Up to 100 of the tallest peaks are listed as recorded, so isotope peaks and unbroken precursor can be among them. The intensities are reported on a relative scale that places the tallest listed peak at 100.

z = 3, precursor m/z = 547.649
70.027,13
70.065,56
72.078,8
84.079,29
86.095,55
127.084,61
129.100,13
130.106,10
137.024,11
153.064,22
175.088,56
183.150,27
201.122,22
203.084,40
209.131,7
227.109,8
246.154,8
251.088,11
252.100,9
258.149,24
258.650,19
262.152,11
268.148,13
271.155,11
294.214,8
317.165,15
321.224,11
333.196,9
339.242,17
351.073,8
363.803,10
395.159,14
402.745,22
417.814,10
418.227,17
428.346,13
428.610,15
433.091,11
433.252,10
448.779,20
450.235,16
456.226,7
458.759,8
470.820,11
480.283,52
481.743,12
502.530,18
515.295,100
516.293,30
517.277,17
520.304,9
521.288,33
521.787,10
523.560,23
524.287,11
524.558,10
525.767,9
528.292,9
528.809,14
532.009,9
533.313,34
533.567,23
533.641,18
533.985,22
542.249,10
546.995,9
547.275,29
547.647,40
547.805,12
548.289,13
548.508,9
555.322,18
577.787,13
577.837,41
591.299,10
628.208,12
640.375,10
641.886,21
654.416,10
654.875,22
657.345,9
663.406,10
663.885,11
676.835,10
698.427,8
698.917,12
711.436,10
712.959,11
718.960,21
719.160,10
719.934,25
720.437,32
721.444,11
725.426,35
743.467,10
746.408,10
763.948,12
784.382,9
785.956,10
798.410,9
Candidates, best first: {"AMLK[+43.0058]LGMKPIPGVSR": "possible, 50%", "[+43.0058]-AMLKLGMKPIPGVSR": "unlikely, 20%"}
These differ only in where the modification sits.
Neutral mass: 1639.925 Da
Fragment ions, taking the likeliest candidate:
70.065 Imm-P
72.078 Imm-V
84.079 Imm-K-NH3
86.095 Imm-L/I
175.088 a2
203.084 b2
258.149 y5++
262.152 y2
317.165 internal GMK
450.235 b8-NH3++
458.759 b8++
515.295 y5
521.288 y10++
521.787 y10++ iso1
547.647 precursor+++
555.322 b10-NH3++
577.837 y11++
654.875 y12-NH3++
719.934 y13++
720.437 y13++ iso1
725.426 y7

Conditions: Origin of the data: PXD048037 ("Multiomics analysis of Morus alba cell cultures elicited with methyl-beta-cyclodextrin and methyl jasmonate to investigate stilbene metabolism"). The sample was prepared from Morus alba. Sample details: material: suspension culture cells; extract: total protein, phenol extraction, tryptic digest. Proteins were subjected to digestion with trypsin. Instrument: 6550 iFunnel Q-TOF LC/MS; fragmentation: CID.